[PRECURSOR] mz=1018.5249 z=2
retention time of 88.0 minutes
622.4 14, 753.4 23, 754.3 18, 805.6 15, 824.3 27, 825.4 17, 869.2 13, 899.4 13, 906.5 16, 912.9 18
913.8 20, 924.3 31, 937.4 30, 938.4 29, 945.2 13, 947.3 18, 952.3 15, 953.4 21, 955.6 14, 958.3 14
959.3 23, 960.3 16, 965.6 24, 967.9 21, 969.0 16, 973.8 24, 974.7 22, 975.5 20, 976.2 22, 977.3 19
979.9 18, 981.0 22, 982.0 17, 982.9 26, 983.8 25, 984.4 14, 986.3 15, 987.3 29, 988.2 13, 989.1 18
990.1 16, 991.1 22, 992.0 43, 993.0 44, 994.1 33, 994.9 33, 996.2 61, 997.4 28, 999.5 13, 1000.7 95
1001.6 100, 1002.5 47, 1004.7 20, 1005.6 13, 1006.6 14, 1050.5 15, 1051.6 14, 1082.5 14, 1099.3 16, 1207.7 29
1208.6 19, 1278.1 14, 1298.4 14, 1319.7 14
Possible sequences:
  ELANSAGEDVILAMNTFIK (very likely, 90%)
Mods: none
Monoisotopic mass: 2035.0296 Da
Backbone bonds with an ion: 5 of 18
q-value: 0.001
Measured neutral mass: 2035.035 Da
Residues the ladder does not order: E1-V10, N15-K19
Peak labels: 622.4 [y5], 753.4 [y6], 824.3 [y7], 937.4 [y8], 1050.5 [y9], 986.3 [b10], 869.2 [b9-H2O], 1082.5 [b11-NH3], 825.4 [y7 isotope]

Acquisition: Untargeted LC-MS runs of samples labelled Opuntia (prickly pear cactus), in two groups coded E and EndoR that were acquired on different occasions. enzyme=trypsin. Peptide fragmentation: CID. Fragment tolerance: 0.5 m/z.